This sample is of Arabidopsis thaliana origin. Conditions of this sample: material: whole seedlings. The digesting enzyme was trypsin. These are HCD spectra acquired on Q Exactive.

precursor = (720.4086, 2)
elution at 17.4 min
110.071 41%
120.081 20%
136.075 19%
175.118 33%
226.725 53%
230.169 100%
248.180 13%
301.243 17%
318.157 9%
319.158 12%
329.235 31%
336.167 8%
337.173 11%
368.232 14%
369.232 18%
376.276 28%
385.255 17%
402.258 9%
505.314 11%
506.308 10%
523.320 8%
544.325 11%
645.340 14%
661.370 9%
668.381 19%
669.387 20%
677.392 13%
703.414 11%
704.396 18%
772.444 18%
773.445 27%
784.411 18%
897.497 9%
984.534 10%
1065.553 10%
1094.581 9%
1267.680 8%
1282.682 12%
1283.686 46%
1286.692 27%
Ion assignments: 376.276 = y1, 505.314 = y2, 668.381 = y3, 329.235 = b1, 544.325 = b3, 772.444 = b5, 1094.581 = y7-NH3, 301.243 = a1, 136.075 = imm. Y, 230.169 = tag ion
Leading candidate: [+229.1629]-VQSIDYEK[+229.1629]
Confidence in the match: favoured, 80%
Not ruled out: [+229.1629]-SINIDYEK[+229.1629] - outside chance, 15%
Neutral mass: 1438.803 Da